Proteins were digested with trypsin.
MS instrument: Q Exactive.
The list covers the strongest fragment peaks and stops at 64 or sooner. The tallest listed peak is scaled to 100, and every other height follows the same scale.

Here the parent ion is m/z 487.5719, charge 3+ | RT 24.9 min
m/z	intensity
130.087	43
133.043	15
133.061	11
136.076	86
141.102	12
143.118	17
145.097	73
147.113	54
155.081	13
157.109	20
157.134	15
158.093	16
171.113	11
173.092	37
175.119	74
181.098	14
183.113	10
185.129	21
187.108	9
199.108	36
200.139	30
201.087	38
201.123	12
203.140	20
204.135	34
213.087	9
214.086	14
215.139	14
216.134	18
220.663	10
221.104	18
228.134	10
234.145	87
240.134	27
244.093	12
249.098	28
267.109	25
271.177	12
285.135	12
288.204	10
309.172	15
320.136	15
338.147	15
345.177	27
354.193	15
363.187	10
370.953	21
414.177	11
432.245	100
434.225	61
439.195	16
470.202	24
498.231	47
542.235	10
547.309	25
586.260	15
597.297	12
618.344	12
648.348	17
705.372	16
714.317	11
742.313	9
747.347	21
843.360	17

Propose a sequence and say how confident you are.
TAEHFQEAIAESK (prob. 0.99)

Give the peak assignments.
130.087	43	y1-17
133.043	15	n/a
133.061	11	n/a
136.076	86	n/a
141.102	12	n/a
143.118	17	n/a
145.097	73	a2
147.113	54	y1
155.081	13	b2-18
157.109	20	n/a
157.134	15	n/a
158.093	16	n/a
171.113	11	n/a
173.092	37	b2
175.119	74	n/a
181.098	14	n/a
183.113	10	n/a
185.129	21	n/a
187.108	9	n/a
199.108	36	n/a
200.139	30	n/a
201.087	38	n/a
201.123	12	n/a
203.140	20	n/a
204.135	34	n/a
213.087	9	n/a
214.086	14	n/a
215.139	14	n/a
216.134	18	y2-18
220.663	10	n/a
221.104	18	n/a
228.134	10	n/a
234.145	87	y2
240.134	27	n/a
244.093	12	n/a
249.098	28	n/a
267.109	25	n/a
271.177	12	n/a
285.135	12	n/a
288.204	10	n/a
309.172	15	n/a
320.136	15	AEH-18 internal
338.147	15	AEH internal
345.177	27	y3-18
354.193	15	n/a
363.187	10	y3
370.953	21	n/a
414.177	11	EHF internal
432.245	100	n/a
434.225	61	y4
439.195	16	b4
470.202	24	n/a
498.231	47	n/a
542.235	10	EHFQ internal
547.309	25	y5
586.260	15	b5
597.297	12	n/a
618.344	12	y6
648.348	17	n/a
705.372	16	n/a
714.317	11	b6
742.313	9	n/a
747.347	21	n/a
843.360	17	b7